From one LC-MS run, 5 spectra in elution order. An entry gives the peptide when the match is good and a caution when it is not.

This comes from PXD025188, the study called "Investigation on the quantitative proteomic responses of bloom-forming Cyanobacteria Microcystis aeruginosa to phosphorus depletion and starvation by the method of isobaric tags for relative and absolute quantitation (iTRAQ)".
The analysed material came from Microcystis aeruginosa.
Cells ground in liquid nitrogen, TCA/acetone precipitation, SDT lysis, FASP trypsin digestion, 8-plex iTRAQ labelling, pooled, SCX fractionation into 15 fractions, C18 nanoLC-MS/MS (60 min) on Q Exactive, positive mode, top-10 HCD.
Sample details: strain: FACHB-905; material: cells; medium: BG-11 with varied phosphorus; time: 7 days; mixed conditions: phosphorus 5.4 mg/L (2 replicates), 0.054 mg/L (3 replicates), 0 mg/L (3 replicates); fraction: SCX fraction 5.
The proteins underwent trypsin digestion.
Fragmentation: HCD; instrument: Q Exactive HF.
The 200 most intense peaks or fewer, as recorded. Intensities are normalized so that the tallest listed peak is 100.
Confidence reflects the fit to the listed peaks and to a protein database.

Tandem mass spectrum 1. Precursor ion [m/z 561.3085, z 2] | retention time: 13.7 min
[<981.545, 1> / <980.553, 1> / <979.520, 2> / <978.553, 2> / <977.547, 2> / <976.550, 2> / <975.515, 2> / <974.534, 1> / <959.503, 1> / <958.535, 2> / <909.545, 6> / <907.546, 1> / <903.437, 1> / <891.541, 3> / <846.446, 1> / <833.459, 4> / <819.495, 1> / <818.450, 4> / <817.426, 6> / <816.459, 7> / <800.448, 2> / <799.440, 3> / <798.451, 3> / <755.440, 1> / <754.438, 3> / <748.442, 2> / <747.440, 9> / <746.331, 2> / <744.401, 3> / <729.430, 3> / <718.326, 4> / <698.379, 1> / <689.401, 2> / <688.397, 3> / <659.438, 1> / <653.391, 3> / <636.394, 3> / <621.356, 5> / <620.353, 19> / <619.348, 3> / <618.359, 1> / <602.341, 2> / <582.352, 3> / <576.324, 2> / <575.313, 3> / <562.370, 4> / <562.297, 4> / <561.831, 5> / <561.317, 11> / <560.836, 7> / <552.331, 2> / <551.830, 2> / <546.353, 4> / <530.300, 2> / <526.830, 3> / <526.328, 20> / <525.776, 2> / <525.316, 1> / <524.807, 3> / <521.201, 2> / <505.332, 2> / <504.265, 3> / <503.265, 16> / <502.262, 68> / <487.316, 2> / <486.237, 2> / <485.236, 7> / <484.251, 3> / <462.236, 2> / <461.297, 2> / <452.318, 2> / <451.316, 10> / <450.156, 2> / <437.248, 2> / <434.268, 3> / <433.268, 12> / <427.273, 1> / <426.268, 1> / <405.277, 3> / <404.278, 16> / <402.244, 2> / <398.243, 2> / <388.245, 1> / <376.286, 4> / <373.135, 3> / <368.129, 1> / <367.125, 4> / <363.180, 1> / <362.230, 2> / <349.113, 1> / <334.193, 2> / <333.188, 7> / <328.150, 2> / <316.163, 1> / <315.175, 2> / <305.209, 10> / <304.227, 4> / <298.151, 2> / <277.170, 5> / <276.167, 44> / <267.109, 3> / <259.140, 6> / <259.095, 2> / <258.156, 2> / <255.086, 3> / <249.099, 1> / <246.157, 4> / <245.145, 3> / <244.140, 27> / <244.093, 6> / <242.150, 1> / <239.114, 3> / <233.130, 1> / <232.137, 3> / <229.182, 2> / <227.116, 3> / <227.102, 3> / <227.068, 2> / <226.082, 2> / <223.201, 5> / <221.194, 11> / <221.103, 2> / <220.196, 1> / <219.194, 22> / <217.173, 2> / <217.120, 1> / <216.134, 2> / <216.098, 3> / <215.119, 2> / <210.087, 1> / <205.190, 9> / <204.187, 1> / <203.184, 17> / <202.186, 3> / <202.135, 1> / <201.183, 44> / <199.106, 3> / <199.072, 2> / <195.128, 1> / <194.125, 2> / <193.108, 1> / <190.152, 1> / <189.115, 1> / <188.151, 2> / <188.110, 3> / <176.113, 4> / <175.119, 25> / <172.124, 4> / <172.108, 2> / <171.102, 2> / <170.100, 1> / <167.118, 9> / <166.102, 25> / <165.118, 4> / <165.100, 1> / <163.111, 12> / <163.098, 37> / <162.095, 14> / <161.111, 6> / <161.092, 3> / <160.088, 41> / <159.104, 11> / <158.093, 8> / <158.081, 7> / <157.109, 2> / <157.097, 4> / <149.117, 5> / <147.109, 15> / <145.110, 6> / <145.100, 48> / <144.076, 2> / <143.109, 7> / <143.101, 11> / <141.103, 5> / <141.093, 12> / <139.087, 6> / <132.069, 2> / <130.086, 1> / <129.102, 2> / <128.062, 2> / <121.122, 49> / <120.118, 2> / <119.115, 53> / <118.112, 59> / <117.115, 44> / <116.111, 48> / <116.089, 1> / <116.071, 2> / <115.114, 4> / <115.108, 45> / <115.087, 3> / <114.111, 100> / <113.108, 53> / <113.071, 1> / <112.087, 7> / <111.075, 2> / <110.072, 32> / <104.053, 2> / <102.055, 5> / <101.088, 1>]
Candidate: [iTRAQ8plex]-VTDPETR, weak, 60%
Fragment annotation: 102.055 immonium E, 112.087 immonium R-NH3, 113.108 reporter ion, 114.111 reporter ion, 115.108 reporter ion, 115.114 reporter ion, 116.111 reporter ion, 117.115 reporter ion, 118.112 reporter ion, 119.115 reporter ion, 120.118 reporter ion, 121.122 reporter ion, 157.109 y1-H2O, 158.093 y1-NH3, 175.119 y1, 258.156 y2-H2O, 259.140 y2-NH3, 276.167 y2, 277.170 y2 isotope, 328.150 PET internal, 376.286 a1, 404.278 b1, 484.251 y4-H2O, 485.236 y4-NH3, 486.237 y4-NH3 isotope, 487.316 b2-H2O, 502.262 y4, 503.265 y4 isotope, 504.265 y4 2nd isotope, 505.332 b2, 602.341 b3-H2O, 620.353 b3, 621.356 b3 isotope, 718.326 y6, 818.450 a5, 846.446 b5

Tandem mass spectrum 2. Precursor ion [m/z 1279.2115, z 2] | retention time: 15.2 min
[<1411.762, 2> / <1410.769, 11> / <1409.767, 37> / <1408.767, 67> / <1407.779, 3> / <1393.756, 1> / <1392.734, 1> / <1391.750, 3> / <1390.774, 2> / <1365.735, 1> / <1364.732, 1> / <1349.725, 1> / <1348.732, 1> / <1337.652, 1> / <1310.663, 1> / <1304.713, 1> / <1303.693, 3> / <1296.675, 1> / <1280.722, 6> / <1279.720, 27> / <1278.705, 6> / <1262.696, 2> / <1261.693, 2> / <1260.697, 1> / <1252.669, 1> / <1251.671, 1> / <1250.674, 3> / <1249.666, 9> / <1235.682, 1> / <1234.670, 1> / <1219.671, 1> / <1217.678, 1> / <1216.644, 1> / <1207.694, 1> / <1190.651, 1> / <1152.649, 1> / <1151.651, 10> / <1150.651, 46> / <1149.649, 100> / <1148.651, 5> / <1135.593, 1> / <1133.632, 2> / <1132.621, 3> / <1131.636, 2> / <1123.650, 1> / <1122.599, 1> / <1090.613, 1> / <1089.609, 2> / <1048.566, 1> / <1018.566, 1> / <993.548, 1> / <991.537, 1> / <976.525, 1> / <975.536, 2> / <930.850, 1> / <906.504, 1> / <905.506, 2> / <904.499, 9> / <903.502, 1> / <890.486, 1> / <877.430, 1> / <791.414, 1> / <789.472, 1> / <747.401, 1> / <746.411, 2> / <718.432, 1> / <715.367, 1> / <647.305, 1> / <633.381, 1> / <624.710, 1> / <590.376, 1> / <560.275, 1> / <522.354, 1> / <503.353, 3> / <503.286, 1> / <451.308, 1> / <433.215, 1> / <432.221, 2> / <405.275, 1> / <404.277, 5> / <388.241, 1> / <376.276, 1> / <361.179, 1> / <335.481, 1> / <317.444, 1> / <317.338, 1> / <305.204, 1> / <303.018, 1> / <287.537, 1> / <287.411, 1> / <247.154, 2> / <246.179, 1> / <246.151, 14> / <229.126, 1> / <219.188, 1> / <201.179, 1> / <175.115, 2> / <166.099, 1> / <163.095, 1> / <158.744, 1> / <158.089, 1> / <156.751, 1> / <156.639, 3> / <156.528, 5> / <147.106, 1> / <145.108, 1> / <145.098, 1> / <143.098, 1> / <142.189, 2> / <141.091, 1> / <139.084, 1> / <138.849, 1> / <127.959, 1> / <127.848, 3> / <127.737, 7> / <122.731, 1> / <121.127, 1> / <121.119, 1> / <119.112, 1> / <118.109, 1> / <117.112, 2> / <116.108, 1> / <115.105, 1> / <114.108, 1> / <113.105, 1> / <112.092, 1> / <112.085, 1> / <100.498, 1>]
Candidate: unassigned

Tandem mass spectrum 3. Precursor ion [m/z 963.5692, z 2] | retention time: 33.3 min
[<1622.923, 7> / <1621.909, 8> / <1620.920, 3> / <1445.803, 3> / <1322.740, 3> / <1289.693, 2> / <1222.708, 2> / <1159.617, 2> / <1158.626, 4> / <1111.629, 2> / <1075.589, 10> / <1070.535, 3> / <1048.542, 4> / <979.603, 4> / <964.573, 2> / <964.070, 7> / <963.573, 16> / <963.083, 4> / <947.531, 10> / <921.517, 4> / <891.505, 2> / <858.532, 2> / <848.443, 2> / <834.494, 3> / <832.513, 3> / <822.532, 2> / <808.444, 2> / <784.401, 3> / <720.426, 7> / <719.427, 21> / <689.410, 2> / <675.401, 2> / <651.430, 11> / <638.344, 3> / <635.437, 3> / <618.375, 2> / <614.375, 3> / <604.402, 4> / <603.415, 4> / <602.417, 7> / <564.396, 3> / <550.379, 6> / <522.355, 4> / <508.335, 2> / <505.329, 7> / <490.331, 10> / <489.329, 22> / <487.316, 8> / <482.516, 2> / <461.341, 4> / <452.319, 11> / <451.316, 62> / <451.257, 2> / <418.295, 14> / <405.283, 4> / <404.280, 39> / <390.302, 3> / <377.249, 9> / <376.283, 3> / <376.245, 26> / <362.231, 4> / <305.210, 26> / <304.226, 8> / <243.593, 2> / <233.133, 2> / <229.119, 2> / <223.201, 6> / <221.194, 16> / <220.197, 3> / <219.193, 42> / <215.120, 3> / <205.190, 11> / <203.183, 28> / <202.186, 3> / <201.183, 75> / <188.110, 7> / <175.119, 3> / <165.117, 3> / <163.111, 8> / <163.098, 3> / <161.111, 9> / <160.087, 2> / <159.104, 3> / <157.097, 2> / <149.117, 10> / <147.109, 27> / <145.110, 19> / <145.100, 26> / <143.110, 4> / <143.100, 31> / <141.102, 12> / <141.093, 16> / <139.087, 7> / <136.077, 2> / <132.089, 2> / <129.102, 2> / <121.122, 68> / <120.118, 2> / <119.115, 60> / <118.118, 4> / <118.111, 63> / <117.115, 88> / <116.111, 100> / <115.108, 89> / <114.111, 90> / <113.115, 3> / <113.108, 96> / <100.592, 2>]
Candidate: [iTRAQ8plex]-VTVDIDGATVTVK[iTRAQ8plex], very strong, 99%
Precursor error: -2.9 ppm
Protein: Large ribosomal subunit protein uL6 (rplF, B0JHY9)
Protein positions: 15-27
Fragment annotation: 113.108 reporter ion, 113.115 reporter ion, 114.111 reporter ion, 115.108 reporter ion, 116.111 reporter ion, 117.115 reporter ion, 118.111 reporter ion, 118.118 reporter ion, 119.115 reporter ion, 120.118 reporter ion, 121.122 reporter ion, 305.210 whole tag, 376.283 a1, 404.280 b1, 405.283 b1 isotope, 451.316 y1, 452.319 y1 isotope, 487.316 b2-H2O, 505.329 b2, 550.379 y2, 604.402 b3, 651.430 y3, 719.427 b4, 720.426 b4 isotope, 832.513 b5, 947.531 b6, 963.573 parent++, 964.070 parent++ isotope, 964.573 parent++ 2nd isotope, 979.603 y7, 1075.589 b8, 1158.626 b9-H2O, 1322.740 y10

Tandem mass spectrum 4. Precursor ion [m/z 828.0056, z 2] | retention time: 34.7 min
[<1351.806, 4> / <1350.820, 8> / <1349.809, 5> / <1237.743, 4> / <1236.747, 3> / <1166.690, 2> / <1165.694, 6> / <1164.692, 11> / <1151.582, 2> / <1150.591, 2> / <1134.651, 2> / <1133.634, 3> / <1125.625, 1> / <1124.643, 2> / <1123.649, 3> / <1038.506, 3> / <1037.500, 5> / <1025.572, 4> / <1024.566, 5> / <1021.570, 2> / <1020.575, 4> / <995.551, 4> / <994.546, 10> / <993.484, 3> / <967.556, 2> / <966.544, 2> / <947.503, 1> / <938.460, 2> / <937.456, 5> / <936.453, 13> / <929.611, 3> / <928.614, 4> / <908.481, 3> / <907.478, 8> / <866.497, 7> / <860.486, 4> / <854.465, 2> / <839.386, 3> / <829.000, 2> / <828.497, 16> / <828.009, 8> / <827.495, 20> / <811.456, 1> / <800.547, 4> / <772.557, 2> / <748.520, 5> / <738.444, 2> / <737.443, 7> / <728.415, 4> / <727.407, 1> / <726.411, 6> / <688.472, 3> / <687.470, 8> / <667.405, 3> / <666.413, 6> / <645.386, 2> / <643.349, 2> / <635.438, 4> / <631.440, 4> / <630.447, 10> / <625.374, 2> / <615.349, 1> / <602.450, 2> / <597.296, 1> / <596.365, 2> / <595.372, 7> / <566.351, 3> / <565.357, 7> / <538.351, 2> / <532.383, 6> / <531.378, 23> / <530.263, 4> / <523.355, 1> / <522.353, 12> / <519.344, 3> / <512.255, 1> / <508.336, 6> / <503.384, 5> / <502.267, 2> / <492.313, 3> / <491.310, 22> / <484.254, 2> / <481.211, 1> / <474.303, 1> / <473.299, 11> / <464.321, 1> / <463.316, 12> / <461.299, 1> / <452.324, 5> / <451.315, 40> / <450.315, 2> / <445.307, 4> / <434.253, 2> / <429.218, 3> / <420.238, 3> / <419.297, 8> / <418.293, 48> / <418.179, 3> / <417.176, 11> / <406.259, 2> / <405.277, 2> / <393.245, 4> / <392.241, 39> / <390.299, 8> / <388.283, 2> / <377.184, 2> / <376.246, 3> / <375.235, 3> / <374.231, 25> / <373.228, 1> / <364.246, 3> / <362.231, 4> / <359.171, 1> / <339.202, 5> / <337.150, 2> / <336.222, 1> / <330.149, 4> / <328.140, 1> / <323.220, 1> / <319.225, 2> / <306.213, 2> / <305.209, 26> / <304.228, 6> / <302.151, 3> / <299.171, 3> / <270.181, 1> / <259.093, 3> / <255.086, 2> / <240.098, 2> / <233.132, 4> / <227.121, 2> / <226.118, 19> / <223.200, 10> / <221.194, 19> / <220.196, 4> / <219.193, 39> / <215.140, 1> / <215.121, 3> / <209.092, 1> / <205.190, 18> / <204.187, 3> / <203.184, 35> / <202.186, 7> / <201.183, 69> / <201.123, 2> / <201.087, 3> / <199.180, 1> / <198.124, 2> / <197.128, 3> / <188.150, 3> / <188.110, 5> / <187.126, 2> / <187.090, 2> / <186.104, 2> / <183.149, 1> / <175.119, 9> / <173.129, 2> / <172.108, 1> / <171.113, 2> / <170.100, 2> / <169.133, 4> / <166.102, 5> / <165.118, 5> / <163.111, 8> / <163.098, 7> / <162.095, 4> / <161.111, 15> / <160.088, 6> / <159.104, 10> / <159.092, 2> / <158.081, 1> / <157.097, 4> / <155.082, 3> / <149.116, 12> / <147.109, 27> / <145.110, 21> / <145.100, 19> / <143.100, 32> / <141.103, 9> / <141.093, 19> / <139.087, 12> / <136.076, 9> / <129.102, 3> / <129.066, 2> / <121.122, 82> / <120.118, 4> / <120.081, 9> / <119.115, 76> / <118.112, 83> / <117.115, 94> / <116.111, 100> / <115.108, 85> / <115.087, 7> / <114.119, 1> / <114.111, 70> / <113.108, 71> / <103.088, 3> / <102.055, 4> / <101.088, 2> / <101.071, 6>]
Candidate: [iTRAQ8plex]-SVPGFDLLAK[iTRAQ8plex], moderate, 65%
Fragment annotation: 113.108 reporter ion, 114.111 reporter ion, 114.119 reporter ion, 115.108 reporter ion, 116.111 reporter ion, 117.115 reporter ion, 118.112 reporter ion, 119.115 reporter ion, 120.118 reporter ion, 121.122 reporter ion, 305.209 whole tag, 306.213 whole tag isotope, 364.246 a1, 392.241 b1, 393.245 b1 isotope, 451.315 y1, 463.316 a2, 464.321 a2 isotope, 473.299 b2-H2O, 474.303 b2-H2O isotope, 491.310 b2, 492.313 b2 isotope, 522.353 y2, 523.355 y2 isotope, 635.438 y3, 645.386 b4, 748.520 y4, 907.478 b6, 908.481 b6 isotope, 1020.575 b7, 1021.570 b7 isotope, 1133.634 b8, 1164.692 y8, 1165.694 y8 isotope, 1166.690 y8 2nd isotope

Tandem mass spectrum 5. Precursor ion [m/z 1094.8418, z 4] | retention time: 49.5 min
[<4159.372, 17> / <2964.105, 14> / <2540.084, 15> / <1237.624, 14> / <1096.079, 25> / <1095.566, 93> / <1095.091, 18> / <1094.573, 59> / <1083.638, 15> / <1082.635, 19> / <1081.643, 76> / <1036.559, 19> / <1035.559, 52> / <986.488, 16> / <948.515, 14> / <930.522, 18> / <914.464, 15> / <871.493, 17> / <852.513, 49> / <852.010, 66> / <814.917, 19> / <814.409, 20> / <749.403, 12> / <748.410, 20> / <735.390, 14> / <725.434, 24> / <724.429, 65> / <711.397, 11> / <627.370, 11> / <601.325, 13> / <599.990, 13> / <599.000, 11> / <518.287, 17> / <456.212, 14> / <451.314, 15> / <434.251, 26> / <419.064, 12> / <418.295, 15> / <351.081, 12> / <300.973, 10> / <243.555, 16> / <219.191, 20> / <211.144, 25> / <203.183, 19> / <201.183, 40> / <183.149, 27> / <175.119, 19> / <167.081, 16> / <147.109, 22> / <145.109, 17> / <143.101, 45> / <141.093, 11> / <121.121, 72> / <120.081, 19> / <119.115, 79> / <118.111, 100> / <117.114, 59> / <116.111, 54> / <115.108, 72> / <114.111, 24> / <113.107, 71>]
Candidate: not identified